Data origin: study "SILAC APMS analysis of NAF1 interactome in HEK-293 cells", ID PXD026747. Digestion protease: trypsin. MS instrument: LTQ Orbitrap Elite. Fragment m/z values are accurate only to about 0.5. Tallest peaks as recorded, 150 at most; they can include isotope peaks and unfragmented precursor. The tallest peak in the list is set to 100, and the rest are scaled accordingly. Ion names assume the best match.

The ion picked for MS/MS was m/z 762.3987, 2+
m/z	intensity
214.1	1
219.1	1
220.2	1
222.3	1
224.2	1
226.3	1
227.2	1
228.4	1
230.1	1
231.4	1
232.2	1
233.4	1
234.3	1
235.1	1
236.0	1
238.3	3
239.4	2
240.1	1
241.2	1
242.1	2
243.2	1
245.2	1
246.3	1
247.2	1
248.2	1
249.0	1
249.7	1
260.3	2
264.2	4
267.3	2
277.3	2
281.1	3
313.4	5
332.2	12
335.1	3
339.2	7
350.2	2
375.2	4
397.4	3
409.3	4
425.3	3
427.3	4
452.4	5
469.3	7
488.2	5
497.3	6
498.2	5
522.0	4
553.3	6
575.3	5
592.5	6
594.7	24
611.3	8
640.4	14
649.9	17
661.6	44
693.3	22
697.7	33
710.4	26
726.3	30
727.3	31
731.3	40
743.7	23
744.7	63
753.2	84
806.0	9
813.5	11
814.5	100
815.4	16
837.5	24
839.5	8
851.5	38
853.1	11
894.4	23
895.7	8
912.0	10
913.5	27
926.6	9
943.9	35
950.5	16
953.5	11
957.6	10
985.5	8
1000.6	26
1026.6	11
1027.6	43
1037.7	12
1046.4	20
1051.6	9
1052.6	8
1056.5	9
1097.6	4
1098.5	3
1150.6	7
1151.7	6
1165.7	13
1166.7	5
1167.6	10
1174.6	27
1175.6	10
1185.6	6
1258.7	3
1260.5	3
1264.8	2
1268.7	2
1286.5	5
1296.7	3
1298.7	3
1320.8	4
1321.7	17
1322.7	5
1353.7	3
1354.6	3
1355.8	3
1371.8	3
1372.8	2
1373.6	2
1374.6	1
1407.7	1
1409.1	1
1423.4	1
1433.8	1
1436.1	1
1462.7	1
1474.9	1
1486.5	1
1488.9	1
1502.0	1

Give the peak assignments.
238.3 (y2 +SK(+4)), 339.2 (y3 +T), 452.4 (y4 +L), 553.3 (y5 +T), 640.4 (y6 +S), 727.3 (y7 +S), 814.5 (y8 +S), 913.5 (y9 +V), 1027.6 (y10 +N), 1174.6 (y11 +F), 1321.7 (y12 +F), 661.6 (y12++), 350.2 (b3 +TTF), 497.3 (b4 +F), 611.3 (b5 +N), 710.4 (b6 +V), 1185.6 (b11), 1286.5 (b12 +T), 1373.6 (b13 +S), 332.2 (b3-H2O), 693.3 (b6-NH3), 953.5 (b9-H2O), 1167.6 (b11-H2O), 1268.7 (b12-H2O), 469.3 (a4), 1258.7 (a12), 753.2 (p-H2O++), 815.4 (y8 isotope), 1175.6 (y11 isotope), 1322.7 (y12 isotope), 1374.6 (b13 isotope)

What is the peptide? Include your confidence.
1. TTFFNVSSSTLTSK(+4) (prob. 99%)

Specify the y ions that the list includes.
y2, y3, y4, y5, y6, y7, y8, y9, y10, y11 and y12.

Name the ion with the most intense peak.
The ion observed at m/z 814.5 is y8. It represents the last 8 residues (SSSTLTSK), charge 1+.